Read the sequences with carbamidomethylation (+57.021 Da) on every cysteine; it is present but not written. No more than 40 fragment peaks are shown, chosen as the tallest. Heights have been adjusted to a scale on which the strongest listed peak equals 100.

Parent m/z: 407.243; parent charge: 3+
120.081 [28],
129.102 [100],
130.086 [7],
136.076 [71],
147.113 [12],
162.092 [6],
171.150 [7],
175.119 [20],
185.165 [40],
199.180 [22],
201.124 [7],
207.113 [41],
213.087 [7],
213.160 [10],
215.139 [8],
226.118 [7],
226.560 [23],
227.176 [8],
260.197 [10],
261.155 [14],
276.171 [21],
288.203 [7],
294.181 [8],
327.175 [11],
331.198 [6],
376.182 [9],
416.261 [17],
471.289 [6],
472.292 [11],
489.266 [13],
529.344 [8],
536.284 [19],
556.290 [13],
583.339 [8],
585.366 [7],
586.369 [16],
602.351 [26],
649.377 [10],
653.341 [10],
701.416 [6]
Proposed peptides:
#1 KLTQYGLQLR (99%)
PTMs: none
Molecular formula: C55H94N16O15
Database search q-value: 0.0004
Fragment annotation:
136.076  Imm-Y
175.119  y_1
288.203  y_2
416.261  y_3
471.289  b_4
529.344  y_4
586.369  y_5

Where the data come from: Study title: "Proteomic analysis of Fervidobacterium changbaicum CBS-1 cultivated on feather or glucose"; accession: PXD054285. Sample origin: Fervidobacterium changbaicum. Experimental condition: strain: CBS-1; genome: CP026721. Cleaved with trypsin. Recorded on Orbitrap Exploris 480.